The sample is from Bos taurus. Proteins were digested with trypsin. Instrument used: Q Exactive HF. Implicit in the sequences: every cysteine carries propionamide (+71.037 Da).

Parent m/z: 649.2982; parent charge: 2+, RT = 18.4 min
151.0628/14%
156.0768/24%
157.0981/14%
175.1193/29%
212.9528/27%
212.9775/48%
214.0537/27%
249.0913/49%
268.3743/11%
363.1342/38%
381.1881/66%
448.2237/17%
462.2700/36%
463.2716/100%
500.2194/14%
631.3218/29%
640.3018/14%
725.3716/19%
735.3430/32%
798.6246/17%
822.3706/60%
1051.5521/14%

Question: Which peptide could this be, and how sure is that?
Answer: TM[+15.9949]NISPEQPQH, 99%

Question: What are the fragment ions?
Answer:
156.0768 y1
381.1881 y3
735.3430 y6
822.3706 y7
249.0913 b2
363.1342 b3

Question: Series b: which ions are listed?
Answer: b2 and b3.

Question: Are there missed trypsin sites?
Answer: No.

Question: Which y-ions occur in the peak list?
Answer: y1, y3, y6 and y7.

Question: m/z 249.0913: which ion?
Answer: The peak at m/z 249.0913 is b2: the first 2 residues (TM), charge 1+.